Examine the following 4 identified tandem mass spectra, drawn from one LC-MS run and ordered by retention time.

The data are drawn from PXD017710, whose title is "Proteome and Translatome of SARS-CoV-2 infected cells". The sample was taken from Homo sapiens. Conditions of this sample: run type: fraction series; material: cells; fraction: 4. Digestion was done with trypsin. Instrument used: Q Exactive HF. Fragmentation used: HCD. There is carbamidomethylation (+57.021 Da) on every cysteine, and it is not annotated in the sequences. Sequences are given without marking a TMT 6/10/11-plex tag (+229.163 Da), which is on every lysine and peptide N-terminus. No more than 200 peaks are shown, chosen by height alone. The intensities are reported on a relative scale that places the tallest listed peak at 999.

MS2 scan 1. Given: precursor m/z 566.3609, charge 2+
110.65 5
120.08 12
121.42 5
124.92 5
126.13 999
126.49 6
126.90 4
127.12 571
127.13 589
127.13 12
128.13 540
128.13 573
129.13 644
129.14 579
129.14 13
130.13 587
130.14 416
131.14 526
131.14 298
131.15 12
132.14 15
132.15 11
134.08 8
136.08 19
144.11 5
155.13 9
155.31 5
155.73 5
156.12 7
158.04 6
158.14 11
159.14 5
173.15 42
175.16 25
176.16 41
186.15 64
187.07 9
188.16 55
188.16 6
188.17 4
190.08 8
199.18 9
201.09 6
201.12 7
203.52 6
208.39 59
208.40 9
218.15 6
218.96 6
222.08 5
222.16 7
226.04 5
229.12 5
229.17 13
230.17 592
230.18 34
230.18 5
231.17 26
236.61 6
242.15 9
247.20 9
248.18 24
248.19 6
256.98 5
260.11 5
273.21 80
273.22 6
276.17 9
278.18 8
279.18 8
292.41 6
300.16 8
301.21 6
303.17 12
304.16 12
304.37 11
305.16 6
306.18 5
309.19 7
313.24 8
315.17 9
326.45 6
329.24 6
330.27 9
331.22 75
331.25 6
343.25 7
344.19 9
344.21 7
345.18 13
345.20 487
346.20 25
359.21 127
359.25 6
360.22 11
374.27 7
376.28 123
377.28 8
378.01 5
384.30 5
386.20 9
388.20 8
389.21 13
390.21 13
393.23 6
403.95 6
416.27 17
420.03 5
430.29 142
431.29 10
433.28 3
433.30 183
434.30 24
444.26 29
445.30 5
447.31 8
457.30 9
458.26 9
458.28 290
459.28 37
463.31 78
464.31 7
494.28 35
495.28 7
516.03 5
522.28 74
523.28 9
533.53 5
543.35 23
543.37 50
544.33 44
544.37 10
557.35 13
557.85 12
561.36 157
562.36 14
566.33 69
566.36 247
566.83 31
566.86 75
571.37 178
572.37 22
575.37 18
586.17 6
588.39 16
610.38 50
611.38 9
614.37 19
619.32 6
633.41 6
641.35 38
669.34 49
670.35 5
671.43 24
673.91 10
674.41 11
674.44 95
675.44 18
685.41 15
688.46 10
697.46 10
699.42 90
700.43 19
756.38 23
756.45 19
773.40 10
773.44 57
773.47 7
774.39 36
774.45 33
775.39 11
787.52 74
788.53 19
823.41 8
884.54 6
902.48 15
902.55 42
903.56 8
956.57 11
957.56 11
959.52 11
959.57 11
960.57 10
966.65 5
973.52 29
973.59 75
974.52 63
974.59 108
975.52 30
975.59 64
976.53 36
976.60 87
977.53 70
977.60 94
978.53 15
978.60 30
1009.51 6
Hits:
1) DVLGAAK	95%
Modified residues: only the fixed ones | Calculated monoisotopic mass: 1130.7065 Da | Species: Homo sapiens
Annotation: [(376.28, "y1"), (447.31, "y2"), (575.37, "y4"), (688.46, "y5"), (787.52, "y6"), (345.20, "b1"), (444.26, "b2"), (557.35, "b3"), (614.37, "b4"), (685.41, "b5"), (756.45, "b6"), (359.25, "y1-NH3"), (430.29, "y2-NH3"), (671.43, "y5-NH3"), (416.27, "a2"), (557.85, "p-NH3^2"), (566.36, "p^2"), (242.15, "internal LGA"), (230.17, "cleaved tag"), (126.13, "tag reporter"), (127.12, "tag reporter"), (127.13, "tag reporter"), (127.13, "tag reporter"), (128.13, "tag reporter"), (128.13, "tag reporter"), (129.13, "tag reporter"), (129.14, "tag reporter"), (129.14, "tag reporter"), (130.13, "tag reporter"), (130.14, "tag reporter"), (131.14, "tag reporter"), (131.14, "tag reporter"), (131.15, "tag reporter"), (132.14, "tag reporter+i"), (132.15, "tag reporter+i"), (231.17, "cleaved tag+i"), (346.20, "b1+i"), (377.28, "y1+i"), (431.29, "y2-NH3+i"), (566.86, "p^2+i"), (788.53, "y6+i")]

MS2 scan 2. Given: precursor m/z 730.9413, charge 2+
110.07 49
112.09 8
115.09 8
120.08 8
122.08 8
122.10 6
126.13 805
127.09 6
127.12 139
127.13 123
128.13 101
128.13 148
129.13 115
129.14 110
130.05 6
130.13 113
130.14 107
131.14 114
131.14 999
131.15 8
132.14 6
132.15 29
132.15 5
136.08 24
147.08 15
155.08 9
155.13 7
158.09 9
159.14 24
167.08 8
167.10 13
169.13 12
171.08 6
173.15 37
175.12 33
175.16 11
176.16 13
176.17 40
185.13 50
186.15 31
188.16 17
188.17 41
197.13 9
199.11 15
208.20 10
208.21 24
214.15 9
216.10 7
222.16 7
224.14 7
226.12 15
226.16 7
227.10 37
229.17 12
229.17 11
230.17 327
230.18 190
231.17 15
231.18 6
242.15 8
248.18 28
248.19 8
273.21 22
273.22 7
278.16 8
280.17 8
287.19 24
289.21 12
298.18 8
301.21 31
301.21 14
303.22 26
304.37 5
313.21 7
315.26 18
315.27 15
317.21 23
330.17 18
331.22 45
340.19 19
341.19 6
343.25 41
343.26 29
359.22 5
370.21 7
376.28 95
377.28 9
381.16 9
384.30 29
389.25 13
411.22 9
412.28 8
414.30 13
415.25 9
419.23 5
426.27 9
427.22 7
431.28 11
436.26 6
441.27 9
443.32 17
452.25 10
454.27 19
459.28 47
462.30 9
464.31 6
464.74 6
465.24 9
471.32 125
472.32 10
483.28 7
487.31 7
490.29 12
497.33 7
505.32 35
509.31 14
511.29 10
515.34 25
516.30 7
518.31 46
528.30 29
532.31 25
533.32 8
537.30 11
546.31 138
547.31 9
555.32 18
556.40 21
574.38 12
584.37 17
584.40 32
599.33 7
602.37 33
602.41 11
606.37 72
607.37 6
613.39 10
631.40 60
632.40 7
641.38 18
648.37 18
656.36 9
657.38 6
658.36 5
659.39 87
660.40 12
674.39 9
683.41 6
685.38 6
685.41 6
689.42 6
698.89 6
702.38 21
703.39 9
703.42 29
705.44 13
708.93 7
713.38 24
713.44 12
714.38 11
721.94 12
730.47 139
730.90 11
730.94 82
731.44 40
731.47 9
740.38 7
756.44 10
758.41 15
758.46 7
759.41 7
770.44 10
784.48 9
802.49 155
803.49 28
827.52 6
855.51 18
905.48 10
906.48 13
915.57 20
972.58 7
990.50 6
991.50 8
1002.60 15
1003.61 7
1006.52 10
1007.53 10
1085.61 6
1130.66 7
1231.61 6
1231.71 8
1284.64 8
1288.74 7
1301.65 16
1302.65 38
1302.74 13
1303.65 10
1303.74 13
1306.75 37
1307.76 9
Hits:
1) TQSLPVTEK	99%
Modified residues: only the fixed ones | Calculated monoisotopic mass: 1459.8652 Da | Species: Homo sapiens
Annotation: [(376.28, "y1"), (505.32, "y2"), (606.37, "y3"), (705.44, "y4"), (802.49, "y5"), (915.57, "y6"), (1002.60, "y7"), (1130.66, "y8"), (331.22, "b1"), (459.28, "b2"), (546.31, "b3"), (659.39, "b4"), (756.44, "b5"), (855.51, "b6"), (1085.61, "b8"), (487.31, "y2-H2O"), (784.48, "y5-H2O"), (441.27, "b2-H2O"), (528.30, "b3-H2O"), (641.38, "b4-H2O"), (303.22, "a1"), (431.28, "a2"), (518.31, "a3"), (631.40, "a4"), (827.52, "a6"), (721.94, "p-H2O^2"), (730.94, "p^2"), (280.17, "internal SLP-H2O"), (298.18, "internal SLP"), (330.17, "internal VTE"), (427.22, "internal PVTE"), (230.17, "cleaved tag"), (126.13, "tag reporter"), (127.12, "tag reporter"), (127.13, "tag reporter"), (128.13, "tag reporter"), (128.13, "tag reporter"), (129.13, "tag reporter"), (129.14, "tag reporter"), (130.13, "tag reporter"), (130.14, "tag reporter"), (131.14, "tag reporter"), (131.14, "tag reporter"), (131.15, "tag reporter"), (132.14, "tag reporter+i"), (132.15, "tag reporter+i"), (231.17, "cleaved tag+i"), (377.28, "y1+i"), (547.31, "b3+i"), (607.37, "y3+i"), (632.40, "a4+i"), (660.40, "b4+i"), (731.44, "p^2+i"), (803.49, "y5+i"), (1003.61, "y7+i")]

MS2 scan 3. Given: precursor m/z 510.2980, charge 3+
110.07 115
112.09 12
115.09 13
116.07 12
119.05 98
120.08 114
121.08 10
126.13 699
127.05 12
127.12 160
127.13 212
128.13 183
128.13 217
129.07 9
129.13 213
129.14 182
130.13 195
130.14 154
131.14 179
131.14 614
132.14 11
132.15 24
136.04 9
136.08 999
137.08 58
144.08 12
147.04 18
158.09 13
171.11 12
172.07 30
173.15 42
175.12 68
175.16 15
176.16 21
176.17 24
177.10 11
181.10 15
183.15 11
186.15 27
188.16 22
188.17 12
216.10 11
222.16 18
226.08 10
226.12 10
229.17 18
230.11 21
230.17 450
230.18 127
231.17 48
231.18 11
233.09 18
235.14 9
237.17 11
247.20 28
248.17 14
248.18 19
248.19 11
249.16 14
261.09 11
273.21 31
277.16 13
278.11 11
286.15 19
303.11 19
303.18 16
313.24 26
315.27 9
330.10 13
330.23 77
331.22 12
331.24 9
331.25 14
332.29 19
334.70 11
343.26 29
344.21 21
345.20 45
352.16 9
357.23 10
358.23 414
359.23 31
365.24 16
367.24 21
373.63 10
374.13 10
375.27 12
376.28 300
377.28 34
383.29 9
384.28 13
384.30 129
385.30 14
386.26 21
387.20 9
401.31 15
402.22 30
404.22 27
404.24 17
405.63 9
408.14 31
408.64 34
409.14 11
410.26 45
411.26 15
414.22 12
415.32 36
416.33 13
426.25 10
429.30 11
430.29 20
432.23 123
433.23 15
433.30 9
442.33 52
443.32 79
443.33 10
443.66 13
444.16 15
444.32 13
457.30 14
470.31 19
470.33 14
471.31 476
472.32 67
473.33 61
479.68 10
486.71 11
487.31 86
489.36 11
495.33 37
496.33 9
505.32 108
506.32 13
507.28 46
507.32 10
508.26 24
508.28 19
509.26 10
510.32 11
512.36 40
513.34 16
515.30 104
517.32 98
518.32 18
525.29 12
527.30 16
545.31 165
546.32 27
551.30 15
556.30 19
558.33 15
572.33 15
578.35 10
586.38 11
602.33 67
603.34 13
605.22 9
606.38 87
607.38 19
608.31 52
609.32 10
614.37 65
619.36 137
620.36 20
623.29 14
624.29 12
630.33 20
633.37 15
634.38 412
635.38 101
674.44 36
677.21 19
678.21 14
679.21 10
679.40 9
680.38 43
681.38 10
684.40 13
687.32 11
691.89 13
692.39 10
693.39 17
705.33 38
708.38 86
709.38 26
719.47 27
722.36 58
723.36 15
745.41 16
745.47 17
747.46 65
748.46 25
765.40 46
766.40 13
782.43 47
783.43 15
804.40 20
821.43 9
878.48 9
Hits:
1) QIYIYNEK	99%
Modified residues: only the fixed ones | Calculated monoisotopic mass: 1527.8703 Da | Species: Homo sapiens
Annotation: [(376.28, "y1"), (505.32, "y2"), (619.36, "y3"), (782.43, "y4"), (358.23, "b1"), (471.31, "b2"), (634.38, "b3"), (747.46, "b4"), (487.31, "y2-H2O"), (602.33, "y3-NH3"), (765.40, "y4-NH3"), (878.48, "y5-NH3"), (330.23, "a1"), (443.32, "a2"), (606.38, "a3"), (719.47, "a4"), (278.11, "internal YN"), (136.08, "immonium Y"), (230.17, "cleaved tag"), (126.13, "tag reporter"), (127.12, "tag reporter"), (127.13, "tag reporter"), (128.13, "tag reporter"), (128.13, "tag reporter"), (129.13, "tag reporter"), (129.14, "tag reporter"), (130.13, "tag reporter"), (130.14, "tag reporter"), (131.14, "tag reporter"), (131.14, "tag reporter"), (132.14, "tag reporter+i"), (132.15, "tag reporter+i"), (137.08, "immonium Y+i"), (231.17, "cleaved tag+i"), (331.24, "a1+i"), (359.23, "b1+i"), (377.28, "y1+i"), (472.32, "b2+i"), (506.32, "y2+i"), (603.34, "y3-NH3+i"), (607.38, "a3+i"), (620.36, "y3+i"), (635.38, "b3+i"), (748.46, "b4+i"), (766.40, "y4-NH3+i"), (783.43, "y4+i")]

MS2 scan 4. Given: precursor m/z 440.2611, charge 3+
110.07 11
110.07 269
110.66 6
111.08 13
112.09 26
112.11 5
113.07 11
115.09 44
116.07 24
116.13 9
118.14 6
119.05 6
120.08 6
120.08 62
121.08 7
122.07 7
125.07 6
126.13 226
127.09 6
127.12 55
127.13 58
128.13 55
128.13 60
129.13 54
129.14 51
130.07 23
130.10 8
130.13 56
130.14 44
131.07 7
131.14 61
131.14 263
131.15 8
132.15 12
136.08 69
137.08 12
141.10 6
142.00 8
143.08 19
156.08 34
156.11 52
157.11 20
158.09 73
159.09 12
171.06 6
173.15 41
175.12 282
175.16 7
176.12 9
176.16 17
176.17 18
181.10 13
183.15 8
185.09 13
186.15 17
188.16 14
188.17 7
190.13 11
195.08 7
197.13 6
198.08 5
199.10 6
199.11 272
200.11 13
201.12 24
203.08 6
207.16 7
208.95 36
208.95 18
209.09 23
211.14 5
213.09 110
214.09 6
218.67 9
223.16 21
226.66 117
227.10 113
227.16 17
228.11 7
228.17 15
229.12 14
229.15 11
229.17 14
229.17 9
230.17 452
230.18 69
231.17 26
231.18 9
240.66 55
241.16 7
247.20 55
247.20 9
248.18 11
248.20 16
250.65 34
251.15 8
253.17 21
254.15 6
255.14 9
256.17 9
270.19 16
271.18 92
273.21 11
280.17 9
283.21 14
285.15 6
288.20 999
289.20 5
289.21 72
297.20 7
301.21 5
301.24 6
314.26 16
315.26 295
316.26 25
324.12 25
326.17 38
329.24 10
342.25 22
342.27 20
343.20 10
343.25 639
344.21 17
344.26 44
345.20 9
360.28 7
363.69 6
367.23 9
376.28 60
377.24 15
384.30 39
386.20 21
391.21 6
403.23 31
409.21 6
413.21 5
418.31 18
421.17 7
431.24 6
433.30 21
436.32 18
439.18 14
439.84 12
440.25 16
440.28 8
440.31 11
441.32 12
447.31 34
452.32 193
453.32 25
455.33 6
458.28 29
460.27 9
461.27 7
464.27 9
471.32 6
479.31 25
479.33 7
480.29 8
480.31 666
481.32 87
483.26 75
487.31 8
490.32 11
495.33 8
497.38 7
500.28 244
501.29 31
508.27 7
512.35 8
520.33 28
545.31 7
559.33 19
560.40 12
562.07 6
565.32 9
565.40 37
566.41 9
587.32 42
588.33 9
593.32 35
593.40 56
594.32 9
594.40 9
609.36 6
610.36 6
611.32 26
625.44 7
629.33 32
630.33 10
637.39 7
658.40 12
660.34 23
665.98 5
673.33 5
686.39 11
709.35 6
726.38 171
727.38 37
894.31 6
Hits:
1) IHIPEPDLR	99%
Modified residues: only the fixed ones | Calculated monoisotopic mass: 1317.7608 Da | Species: Homo sapiens
Annotation: [(175.12, "y1"), (288.20, "y2"), (403.23, "y3"), (500.28, "y4"), (250.65, "y4^2"), (629.33, "y5"), (726.38, "y6"), (363.69, "y6^2"), (343.25, "b1"), (480.31, "b2"), (240.66, "b2^2"), (593.40, "b3"), (297.20, "b3^2"), (157.11, "y1-H2O"), (158.09, "y1-NH3"), (270.19, "y2-H2O"), (271.18, "y2-NH3"), (386.20, "y3-NH3"), (483.26, "y4-NH3"), (611.32, "y5-H2O"), (709.35, "y6-NH3"), (315.26, "a1"), (452.32, "a2"), (565.40, "a3"), (183.15, "internal IP-CO"), (185.09, "internal PD-CO"), (199.11, "internal PE-CO"), (201.12, "internal DL-CO"), (209.09, "internal PE-H2O"), (211.14, "internal IP"), (213.09, "internal PD"), (223.16, "internal HI-CO"), (227.10, "internal PE"), (229.12, "internal DL"), (251.15, "internal HI"), (326.17, "internal PDL"), (439.18, "internal PEPD"), (110.07, "immonium H"), (112.09, "immonium R-NH3"), (230.17, "cleaved tag"), (126.13, "tag reporter"), (127.12, "tag reporter"), (127.13, "tag reporter"), (128.13, "tag reporter"), (128.13, "tag reporter"), (129.13, "tag reporter"), (129.14, "tag reporter"), (130.13, "tag reporter"), (130.14, "tag reporter"), (131.14, "tag reporter"), (131.14, "tag reporter"), (131.15, "tag reporter"), (111.08, "immonium H+i"), (132.15, "tag reporter+i"), (176.12, "y1+i"), (200.11, "internal PE-CO+i"), (214.09, "internal PD+i"), (228.11, "internal PE+i"), (231.17, "cleaved tag+i"), (241.16, "b2^2+i"), (289.21, "y2+i"), (316.26, "a1+i"), (344.26, "b1+i"), (453.32, "a2+i"), (481.32, "b2+i"), (501.29, "y4+i"), (566.41, "a3+i"), (594.40, "b3+i"), (630.33, "y5+i"), (727.38, "y6+i")]